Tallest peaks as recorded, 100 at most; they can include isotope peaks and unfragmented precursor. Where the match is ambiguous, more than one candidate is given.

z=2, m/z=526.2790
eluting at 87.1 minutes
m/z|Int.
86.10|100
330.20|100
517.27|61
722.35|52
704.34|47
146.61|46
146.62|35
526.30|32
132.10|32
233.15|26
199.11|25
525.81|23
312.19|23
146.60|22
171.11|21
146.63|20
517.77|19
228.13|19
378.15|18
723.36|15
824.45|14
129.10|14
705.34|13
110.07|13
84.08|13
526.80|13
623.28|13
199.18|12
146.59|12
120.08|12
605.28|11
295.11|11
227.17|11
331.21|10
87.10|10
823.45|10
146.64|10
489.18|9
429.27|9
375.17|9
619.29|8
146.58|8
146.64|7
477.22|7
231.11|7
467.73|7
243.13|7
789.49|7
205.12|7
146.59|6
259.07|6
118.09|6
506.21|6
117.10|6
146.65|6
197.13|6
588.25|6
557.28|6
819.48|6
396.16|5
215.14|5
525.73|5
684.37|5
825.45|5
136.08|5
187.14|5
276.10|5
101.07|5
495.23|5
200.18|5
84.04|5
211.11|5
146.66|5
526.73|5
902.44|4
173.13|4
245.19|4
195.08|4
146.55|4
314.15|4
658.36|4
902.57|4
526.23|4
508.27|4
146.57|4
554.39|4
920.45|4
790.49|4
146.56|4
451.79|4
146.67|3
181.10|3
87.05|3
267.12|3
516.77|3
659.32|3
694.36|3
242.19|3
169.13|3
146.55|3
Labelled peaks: y1+ +L = 132.10; y2+ +T = 233.15; y3+ +P = 330.20; y4+ +V = 429.27; b2+ +VQ = 228.13; b3+ +M[+15.9949] = 375.17; b5+ +FT = 623.28; b6+ +V = 722.35; b8+ +PT = 920.45; y2-H2O+ = 215.14; y3-H2O+ = 312.19; b2-NH3+ = 211.11; b5-H2O+ = 605.28; b6-CH4SO+ = 658.36; b6-H2O+ = 704.34; b8-H2O+ = 902.44; a6+ = 694.36; precursor-H2O++ = 517.27; VP-CO internal = 169.13; PT-CO internal = 171.11; PT-H2O internal = 181.10; VP internal = 197.13; PT internal = 199.11; M[+15.9949]F-CO internal = 267.12; QM[+15.9949] internal = 276.10; M[+15.9949]F internal = 295.11; M[+15.9949]FT-H2O internal = 378.15; M[+15.9949]FT internal = 396.16; M[+15.9949]FTV internal = 495.23; Imm-Q-NH3 = 84.04; Imm-L/I = 86.10; Imm-Q = 101.07; Imm-F = 120.08; Imm-L/I iso1 = 87.10; y3+ iso1 = 331.21; precursor-H2O++ iso1 = 517.77; b6-H2O+ iso1 = 705.34; b6+ iso1 = 723.36
Putative peptide: VQM[+15.9949]FTVPTL [99%]
Formula: C48H78N10O14S | Protein match: E3 ubiquitin-protein ligase UBR1 (UBR1, Q8IWV7) | Observed mass: 1050.543 Da | Residues the ladder does not order: V1-Q2, F4-T5

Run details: The sample material stems from Homo sapiens. The sample: run type: fraction series; strain: SK-N-MC expressing HLA-A*02:01; material: cells; health: Ewing sarcoma; treatment: interferon gamma; dose: 100 IU/mL; time: 24 h; extract: HLA class I peptides (bb7.2 immunoprecipitation); fraction: 2. Proteolytic digestion was not part of the sample preparation. Instrument = Orbitrap Fusion; fragmentation = HCD.